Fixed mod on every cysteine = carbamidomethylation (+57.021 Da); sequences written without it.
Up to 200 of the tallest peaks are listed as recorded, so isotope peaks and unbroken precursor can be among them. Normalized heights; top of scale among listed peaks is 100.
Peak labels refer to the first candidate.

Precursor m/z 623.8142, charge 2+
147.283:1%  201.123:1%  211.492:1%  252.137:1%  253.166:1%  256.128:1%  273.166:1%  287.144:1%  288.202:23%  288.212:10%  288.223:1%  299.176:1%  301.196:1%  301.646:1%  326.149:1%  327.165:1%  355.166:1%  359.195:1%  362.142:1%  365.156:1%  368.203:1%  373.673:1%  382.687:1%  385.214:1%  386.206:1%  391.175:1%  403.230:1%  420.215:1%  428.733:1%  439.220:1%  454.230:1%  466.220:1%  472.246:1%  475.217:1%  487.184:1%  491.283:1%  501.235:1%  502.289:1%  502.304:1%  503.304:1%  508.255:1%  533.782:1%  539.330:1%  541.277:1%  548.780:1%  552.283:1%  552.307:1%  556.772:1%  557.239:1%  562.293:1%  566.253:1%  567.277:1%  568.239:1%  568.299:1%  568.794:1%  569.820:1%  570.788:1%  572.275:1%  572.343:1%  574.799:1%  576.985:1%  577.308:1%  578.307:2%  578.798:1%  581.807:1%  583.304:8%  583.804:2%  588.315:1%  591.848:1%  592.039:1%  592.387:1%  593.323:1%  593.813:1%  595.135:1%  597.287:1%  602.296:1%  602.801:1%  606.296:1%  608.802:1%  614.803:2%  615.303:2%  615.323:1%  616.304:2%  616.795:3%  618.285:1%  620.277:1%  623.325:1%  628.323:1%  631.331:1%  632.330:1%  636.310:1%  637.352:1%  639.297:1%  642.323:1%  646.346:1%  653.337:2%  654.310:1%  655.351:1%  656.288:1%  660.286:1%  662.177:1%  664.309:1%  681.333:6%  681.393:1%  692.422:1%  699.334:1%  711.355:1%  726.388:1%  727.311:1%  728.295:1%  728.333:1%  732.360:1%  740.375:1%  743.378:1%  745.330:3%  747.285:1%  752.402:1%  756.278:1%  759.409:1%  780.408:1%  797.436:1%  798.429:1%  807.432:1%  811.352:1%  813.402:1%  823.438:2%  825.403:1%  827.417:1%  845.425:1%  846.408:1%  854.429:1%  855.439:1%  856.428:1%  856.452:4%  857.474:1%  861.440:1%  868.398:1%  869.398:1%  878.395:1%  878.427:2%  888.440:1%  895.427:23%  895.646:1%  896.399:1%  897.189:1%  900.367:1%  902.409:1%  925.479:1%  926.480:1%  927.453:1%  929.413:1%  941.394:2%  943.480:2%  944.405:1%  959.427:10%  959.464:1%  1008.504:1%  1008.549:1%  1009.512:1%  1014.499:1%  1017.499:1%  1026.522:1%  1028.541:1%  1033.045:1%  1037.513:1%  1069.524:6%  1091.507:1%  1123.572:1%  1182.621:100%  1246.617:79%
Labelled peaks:
- 1246.617: parent
- 288.202: y2
- 895.427: b8-CH4SO
- 959.427: b8
- 681.333: b6-CH4SO
- 856.452: y7
- 745.330: b6
- 943.480: y8
- 615.303: parent-NH3(2+)
- 614.803: parent-H2O(2+)
- 502.304: y4
- 420.215: y7-NH3(2+)
- 1026.522: y9-CH4SO
- 472.246: y8(2+)
- 391.175: b3
- 386.206: y3-NH3
- 1008.504: b9-CH4SO
- 403.230: y3
- 1009.512: b9-CH4SO 13C
- 631.331: y5
- 385.214: y3-H2O
- 428.733: y7(2+)
- 926.480: y8-H2O 13C
- 728.295: b6-NH3
- 925.479: y8-H2O
- 759.409: y6
- 727.311: b6-H2O
Sequence: RM(ox)SPQEVDLR
Estimated confidence: 0.90
PTMs: oxidation on M2
Monoisotopic mass: 1245.6136 Da
Intensity explained: 43%
Backbone bonds with an ion: 7 of 9
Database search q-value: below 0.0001
From protein: Probable mitochondrial-processing peptidase subunit beta (qcr1, Q9P7X1)
Location: 400-409
Measured neutral mass: 1245.614 Da
Stretches of unproven order: R1-M2, L9-R10

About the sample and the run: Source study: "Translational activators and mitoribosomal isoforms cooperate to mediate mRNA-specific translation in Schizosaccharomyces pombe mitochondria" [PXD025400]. Sample organism: Schizosaccharomyces pombe 927. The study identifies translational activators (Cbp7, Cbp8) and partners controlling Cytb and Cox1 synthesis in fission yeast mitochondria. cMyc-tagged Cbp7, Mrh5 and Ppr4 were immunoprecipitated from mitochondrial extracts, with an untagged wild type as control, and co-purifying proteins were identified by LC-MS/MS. Anti-cMyc immunoprecipitation from mitochondria (Mg2+), short SDS-PAGE migration, Coomassie staining, in-gel trypsin digestion; nanoElute C18 Aurora column 100 min gradient, timsTOF Pro PASEF DDA, m/z 100-1700. Sample conditions: material: mitochondria; extract: anti-cMyc immunoprecipitate. Proteins were digested with trypsin. Acquisition was done on timsTOF Pro.